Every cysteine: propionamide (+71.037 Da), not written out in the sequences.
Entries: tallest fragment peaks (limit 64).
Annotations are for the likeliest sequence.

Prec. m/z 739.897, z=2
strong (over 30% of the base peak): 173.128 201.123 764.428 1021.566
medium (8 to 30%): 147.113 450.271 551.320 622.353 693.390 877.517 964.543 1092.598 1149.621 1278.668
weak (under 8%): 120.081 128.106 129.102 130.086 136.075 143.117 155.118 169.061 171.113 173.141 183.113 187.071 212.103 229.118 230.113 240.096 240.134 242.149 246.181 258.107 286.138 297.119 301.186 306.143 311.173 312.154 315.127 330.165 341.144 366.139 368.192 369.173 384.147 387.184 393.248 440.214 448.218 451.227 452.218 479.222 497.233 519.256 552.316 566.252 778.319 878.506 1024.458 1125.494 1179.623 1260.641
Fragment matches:
147.113 → y1 +K
246.181 → y2 +V
393.248 → y3 +F
450.271 → y4 +G
551.320 → y5 +T
622.353 → y6 +A
693.390 → y7 +A
764.428 → y8 +A
877.517 → y9 +I
964.543 → y10 +S
1021.566 → y11 +G
1092.598 → y12 +A
1149.621 → y13 +G
1278.668 → y14 +E
201.123 → b2 +TV
330.165 → b3 +E
387.184 → b4 +G
129.102 → y1-H2O
130.086 → y1-NH3
1260.641 → y14-H2O
183.113 → b2-H2O
312.154 → b3-H2O
369.173 → b4-H2O
440.214 → b5-H2O
497.233 → b6-H2O
173.128 → a2
169.061 → internal-EG-H2O
187.071 → internal-EG
212.103 → internal-ATG-H2O
229.118 → internal-VE
230.113 → internal-ATG
240.096 → internal-EGA-H2O
258.107 → internal-EGA
286.138 → internal-VEG
306.143 → internal-TGF
315.127 → internal-EGAG
120.081 → imm(F)
Proposed peptide: TVEGAGSIAAATGFVK (confident)
Elemental formula: C65H107N17O22; Calculated mass: 1477.7777 Da; Protein match: Alpha-synuclein (SNCA, P37840); Species: Homo sapiens; Neutral mass: 1477.779 Da; Residues the ladder does not order: T1-V2

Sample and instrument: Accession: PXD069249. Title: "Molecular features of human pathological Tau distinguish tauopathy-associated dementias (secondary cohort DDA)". Sample source (organism): Homo sapiens. Digestion enzyme: trypsin. Setup: Q Exactive HF, HCD.